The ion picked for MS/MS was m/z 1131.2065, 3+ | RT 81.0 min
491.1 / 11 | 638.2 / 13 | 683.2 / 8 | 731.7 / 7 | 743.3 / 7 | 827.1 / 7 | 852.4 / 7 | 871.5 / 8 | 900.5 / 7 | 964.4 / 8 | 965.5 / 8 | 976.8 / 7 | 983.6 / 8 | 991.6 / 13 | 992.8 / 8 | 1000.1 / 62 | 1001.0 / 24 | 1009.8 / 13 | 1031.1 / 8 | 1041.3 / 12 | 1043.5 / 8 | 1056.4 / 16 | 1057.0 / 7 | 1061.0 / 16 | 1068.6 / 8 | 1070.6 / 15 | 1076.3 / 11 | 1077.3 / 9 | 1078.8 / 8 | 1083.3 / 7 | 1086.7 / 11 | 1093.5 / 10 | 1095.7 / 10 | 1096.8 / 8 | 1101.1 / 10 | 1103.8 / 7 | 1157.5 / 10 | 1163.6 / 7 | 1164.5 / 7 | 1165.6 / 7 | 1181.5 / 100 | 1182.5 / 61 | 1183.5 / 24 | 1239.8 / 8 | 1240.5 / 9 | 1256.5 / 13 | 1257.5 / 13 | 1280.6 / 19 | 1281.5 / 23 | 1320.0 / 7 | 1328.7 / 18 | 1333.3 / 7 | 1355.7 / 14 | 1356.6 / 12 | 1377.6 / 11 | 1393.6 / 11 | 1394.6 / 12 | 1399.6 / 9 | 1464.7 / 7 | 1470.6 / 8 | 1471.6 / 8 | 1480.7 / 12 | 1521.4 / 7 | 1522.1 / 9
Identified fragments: 491.1 y5; 638.2 y6; 827.1 b17-H2O^2; 852.4 y16-H2O^2; 900.5 b18^2; 964.4 y9; 1000.1 b20^2; 1056.4 b21^2; 1068.6 y20^2; 1157.5 b12; 1181.5 y11; 1182.5 y11 isotope; 1256.5 b13; 1280.6 y12; 1355.7 b14; 1356.6 b14 isotope; 1377.6 b27^2; 1393.6 y13; 1394.6 y13 isotope; 1464.7 y14; 1470.6 b15; 1471.6 b15 isotope; 1521.4 b30-H2O^2
Proposed peptides: {"ASGADDVLDNAQVVDSLEQALVGC[Carbamidomethyl]NLVM[Oxidation]GTSAR": 0.90}
PTMs: carbamidomethylation on C24 and oxidation on M28; Elemental formula: C138H231N41O54S2; Monoisotopic mass: 3390.6031 Da; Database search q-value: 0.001; Protein: tRNA (cytidine/uridine-2'-O-)-methyltransferase TrmJ (trmJ, Q88PL1); Protein positions: 50-82; Protein's organism: Pseudomonas putida

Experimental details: Taxon: Pseudomonas putida KT2440. Sample details: strain: KT2440; material: soluble cell lysate, Ni-Sepharose eluate; treatment: His6-PhaF bait pull-down; medium: M63 nitrogen-limited minimal medium with 15 mM sodium octanoate; time: 24 hours; extract: Ni-Sepharose affinity elution. Digestion: trypsin. Setup: LTQ Orbitrap Velos, CID. Fragment masses are of low resolution, good to about 0.5 m/z.